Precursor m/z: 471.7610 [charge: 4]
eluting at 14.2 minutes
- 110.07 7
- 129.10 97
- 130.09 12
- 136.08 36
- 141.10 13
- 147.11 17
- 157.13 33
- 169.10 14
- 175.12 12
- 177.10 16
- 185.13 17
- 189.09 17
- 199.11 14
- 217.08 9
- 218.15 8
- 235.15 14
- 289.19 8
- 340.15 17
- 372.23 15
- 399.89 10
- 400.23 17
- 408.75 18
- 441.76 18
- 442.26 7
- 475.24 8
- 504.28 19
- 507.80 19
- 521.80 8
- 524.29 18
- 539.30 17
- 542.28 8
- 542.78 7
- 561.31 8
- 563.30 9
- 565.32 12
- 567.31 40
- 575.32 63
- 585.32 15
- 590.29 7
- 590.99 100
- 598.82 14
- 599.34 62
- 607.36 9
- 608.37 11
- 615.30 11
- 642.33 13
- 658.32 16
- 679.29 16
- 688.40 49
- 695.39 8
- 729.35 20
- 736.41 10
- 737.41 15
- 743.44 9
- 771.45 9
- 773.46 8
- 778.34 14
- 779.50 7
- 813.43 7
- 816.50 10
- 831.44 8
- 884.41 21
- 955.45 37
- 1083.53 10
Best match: LAEVRGESPEKIASQAAK (very strong, 99%)
Modifications: none
Formula: C80H138N24O28
Calculated mass: 1883.0112 Da
Matched intensity: 45%
Bond coverage: 12 of 17
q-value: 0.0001
Source protein: Tat-linked quality control protein TatD (DEACI_0506, A0A8S0WE54)
Protein positions: 228-245
Identified fragments: {"147.11": "y1", "218.15": "y2", "289.19": "y3", "504.28": "y5", "575.32": "y6", "688.40": "y7", "816.50": "y8", "408.75": "y8^2", "521.80": "y10^2", "565.32": "y11^2", "524.29": "y15^3", "567.31": "y16^3", "590.99": "y17^3", "185.13": "b2", "598.82": "b11^2", "129.10": "y1-18", "130.09": "y1-17", "157.13": "a2"}
Probably mixed in: RPDGIVGMDYHR, charge 3, m/z 472.57; its peaks: y1 175.12, y3 475.24, b5 539.30, b7 695.39, y6 778.34

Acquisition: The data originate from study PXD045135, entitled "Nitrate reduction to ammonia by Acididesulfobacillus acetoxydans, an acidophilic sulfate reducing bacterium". Sample species: Acididesulfobacillus acetoxydans. Enzyme: trypsin. Fragmentation was carried out by HCD, with Orbitrap Exploris 480 as the instrument.